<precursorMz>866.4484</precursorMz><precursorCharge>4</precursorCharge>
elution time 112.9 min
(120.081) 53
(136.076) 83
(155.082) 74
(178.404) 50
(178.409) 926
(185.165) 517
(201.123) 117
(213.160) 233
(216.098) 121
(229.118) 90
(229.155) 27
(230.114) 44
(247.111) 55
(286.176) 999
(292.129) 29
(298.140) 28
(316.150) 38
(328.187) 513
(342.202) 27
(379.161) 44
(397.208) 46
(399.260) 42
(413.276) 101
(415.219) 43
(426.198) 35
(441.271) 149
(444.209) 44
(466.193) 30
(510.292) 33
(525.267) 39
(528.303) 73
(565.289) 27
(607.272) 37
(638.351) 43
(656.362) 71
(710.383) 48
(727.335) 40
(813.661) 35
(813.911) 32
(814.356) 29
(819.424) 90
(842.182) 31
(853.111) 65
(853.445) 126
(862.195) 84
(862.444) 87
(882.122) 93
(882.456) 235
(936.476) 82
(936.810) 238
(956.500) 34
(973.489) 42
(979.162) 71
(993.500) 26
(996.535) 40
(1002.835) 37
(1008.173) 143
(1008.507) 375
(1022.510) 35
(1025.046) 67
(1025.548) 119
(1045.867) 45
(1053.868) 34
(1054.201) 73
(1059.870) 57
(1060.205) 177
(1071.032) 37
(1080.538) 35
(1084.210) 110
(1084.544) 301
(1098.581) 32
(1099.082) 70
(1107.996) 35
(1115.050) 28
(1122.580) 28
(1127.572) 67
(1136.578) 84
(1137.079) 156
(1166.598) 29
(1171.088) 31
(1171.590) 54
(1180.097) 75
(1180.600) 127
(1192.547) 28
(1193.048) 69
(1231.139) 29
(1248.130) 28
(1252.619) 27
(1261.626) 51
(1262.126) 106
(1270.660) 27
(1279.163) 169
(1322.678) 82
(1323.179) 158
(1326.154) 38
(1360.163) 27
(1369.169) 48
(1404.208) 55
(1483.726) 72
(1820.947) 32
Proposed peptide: VIDLSQYSPTYFGPEHAQVLSGHLLHSSLPGL, strong
Modifications: none
Calculated monoisotopic mass: 3461.7620 Da
Mass error: +0.7 ppm
Share of listed intensity explained: 69%
Cleavages seen: 13 of 31
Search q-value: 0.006
Protein: DmX-like protein 1 (DMXL1, Q9Y485)
Protein positions: 1470-1501
Protein's organism: Homo sapiens
Residues whose order the peaks leave open: V1-I2, P9-Y11, P14-L25, H26-S28, P30-L32
Ion assignments:
mz,ion
286.176,y3
185.165,a2
328.187,b3
1008.507,y28+++ 13C
1084.544,y30+++ 13C
936.810,y26+++ 13C
882.456,y25+++ 13C
213.160,b2
1060.205,b29+++ 13C
1279.163,y24++
1323.179,y25++ 13C
441.271,b4
1008.173,y28+++
853.445,y24+++ 13C
216.098,SQ internal
1025.548,y20++ 13C
201.123,LS internal
1084.210,y30+++
413.276,a4
882.122,y25+++
819.424,b7
229.118,ID internal
862.444,precursor-NH3++++ 13C
862.195,precursor-NH3++++
136.076,immonium Y
936.476,y26+++
1322.678,y25++
155.082,GP internal
528.303,b5
656.362,b6
979.162,y27+++
1099.082,y21++ 13C
1025.046,y20++
853.111,y24+++
1059.870,b29+++
1404.208,y26++
1171.590,y22-NH3++
120.081,immonium F
710.383,y7
1045.867,y29+++
444.209,DLSQ internal
379.161,SQY internal
638.351,b6-H2O
399.260,y4
996.535,y19++
316.150,DLS internal
510.292,b5-H2O
1098.581,y21++
466.193,SQYS internal
292.129,QY internal
298.140,DLS-H2O internal
1115.050,b20-NH3++
342.202,IDL internal
1270.660,y24-NH3++

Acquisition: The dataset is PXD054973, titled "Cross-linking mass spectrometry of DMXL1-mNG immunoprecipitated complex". Taxonomy: Homo sapiens. Cross-linking mass spectrometry was used to capture protein interactions within the DMXL1 complex, which relates to V-ATPase. DMXL1 tagged with mNeonGreen was affinity-purified from U2OS cells and the immune complexes were cross-linked on beads with DSSO. Recorded for this sample: strain: U2OS; material: cells; genotype: DMXL1-mNeonGreen tagged; extract: anti-mNeonGreen immunoprecipitate, DSSO cross-linked peptides. The digestion used trypsin. Instrument: Orbitrap Fusion Lumos; fragmentation: HCD.